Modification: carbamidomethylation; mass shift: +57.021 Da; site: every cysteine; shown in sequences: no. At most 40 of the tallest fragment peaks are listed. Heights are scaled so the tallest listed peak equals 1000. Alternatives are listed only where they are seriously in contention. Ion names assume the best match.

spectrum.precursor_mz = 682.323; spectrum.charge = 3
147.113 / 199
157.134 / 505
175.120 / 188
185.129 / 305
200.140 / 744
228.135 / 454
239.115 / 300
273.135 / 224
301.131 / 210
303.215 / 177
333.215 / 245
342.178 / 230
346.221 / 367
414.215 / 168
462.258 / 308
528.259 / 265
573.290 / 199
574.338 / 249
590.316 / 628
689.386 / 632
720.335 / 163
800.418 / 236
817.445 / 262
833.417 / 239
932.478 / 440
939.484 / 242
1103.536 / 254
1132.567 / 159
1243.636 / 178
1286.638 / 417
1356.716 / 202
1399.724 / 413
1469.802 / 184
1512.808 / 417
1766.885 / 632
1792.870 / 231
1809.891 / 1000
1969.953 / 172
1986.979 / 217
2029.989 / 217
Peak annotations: 147.113 (y1+); 333.215 (y3+); 462.258 (y4+); 590.316 (y5+); 689.386 (y6+); 817.445 (y7+); 932.478 (y8+); 1103.536 (y10+); 228.135 (b2+); 342.178 (b3+); 528.259 (b4+); 573.290 (y5-NH3+); 800.418 (y7-NH3+); 200.140 (a2+); 414.215 (internal-INW)
Ranking:
1. NINWLDGEGNDQVQESVK (almost certain, 99%)
Formula: C86H133N25O33; Calculated mass: 2043.9498 Da; Explained intensity: 41%; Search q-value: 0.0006; Stretches of unproven order: N1-I2, L5-E8, G9-N10, S16-V17

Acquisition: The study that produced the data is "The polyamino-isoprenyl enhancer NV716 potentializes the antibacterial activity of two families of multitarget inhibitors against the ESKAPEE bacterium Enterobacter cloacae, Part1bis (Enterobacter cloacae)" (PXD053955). The sample analysed here came from Enterobacter cloacae. Sample details: strain: ATCC 23355; material: cell lysate; extract: streptavidin enrichment of click-labelled proteins. The sample was digested using trypsin. Mass spectrometer used: Q Exactive Plus. Fragment m/z values are singly charged equivalents where a charge could be assigned, and as recorded otherwise.